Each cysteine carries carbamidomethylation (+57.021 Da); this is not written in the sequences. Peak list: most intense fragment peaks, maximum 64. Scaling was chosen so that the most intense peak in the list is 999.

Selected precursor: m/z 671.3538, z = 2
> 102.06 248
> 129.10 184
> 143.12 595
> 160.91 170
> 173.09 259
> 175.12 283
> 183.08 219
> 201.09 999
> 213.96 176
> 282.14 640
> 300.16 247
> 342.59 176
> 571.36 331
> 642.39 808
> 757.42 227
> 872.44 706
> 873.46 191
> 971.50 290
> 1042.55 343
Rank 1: EAVAVDDAPTVVR - almost certain
Modifications: none
Bond coverage: 7 of 12
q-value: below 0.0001
Neutral mass: 1340.693 Da
Residues whose order the peaks leave open: E1-A2, A4-V5, P9-V12
Marked peaks: 102.06 (a1), 173.09 (a2), 175.12 (y1), 183.08 (b2-H2O), 201.09 (b2), 282.14 (b3-H2O), 300.16 (b3), 571.36 (y5), 642.39 (y6), 757.42 (y7), 872.44 (y8), 1042.55 (y10)

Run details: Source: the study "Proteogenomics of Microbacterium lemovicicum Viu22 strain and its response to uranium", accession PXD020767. The biological material was derived from Microbacterium sp. LEw-1055. Sample details: strain: Viu22. Proteins were proteolysed with trypsin. Acquisition instrument: Q Exactive HF.